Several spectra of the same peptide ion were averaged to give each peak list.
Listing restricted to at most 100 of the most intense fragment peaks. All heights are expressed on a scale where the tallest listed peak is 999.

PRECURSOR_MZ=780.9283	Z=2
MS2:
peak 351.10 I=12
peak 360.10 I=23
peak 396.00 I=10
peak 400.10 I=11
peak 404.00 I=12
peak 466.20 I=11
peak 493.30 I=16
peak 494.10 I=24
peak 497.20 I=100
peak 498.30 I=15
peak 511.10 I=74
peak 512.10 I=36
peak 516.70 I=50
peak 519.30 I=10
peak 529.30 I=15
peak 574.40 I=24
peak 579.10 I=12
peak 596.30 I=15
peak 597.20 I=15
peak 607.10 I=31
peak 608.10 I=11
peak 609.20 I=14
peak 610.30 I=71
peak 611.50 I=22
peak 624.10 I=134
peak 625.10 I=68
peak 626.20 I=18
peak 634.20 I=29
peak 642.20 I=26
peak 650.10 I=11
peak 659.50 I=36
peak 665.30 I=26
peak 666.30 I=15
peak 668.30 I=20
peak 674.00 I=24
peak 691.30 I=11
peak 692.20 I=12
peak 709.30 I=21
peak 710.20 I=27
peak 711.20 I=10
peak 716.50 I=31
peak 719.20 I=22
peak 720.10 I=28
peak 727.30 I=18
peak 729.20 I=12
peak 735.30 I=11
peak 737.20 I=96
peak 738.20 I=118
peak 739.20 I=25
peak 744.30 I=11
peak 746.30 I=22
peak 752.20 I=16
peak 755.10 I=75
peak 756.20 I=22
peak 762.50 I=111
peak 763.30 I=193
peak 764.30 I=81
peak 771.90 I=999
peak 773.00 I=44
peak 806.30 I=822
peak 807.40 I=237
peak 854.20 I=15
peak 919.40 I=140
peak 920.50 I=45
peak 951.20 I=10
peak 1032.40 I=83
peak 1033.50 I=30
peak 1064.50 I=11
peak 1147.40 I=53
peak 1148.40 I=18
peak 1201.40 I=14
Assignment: ENGLDLLPVLHNAR (confident, 99%)
Modifications: none; Elemental formula: C68H113N21O21; Backbone bonds with an ion: 10 of 13; Protein match: Transcriptional regulatory protein DcuR (dcuR, P0AD01); Position in protein: 62-75; Taxon: Escherichia coli
Matched peaks:
mz,ion
360.10,y3
497.20,y4
498.30,y4 isotope
511.10,b5-H2O
516.70,y9++
574.40,y10++
610.30,y5
624.10,b6-H2O
642.20,b6
659.50,y12++
709.30,y6
716.50,y13++
737.20,b7-H2O
738.20,b7-NH3
739.20,b7-NH3 isotope
755.10,b7
756.20,b7 isotope
771.90,precursor-H2O++
806.30,y7
807.40,y7 isotope
919.40,y8
920.50,y8 isotope
1032.40,y9
1033.50,y9 isotope
1147.40,y10
1148.40,y10 isotope

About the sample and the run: The sample was taken from Escherichia coli. The fragmentation method was CID. Fragment masses are of low resolution, good to about 0.5 m/z.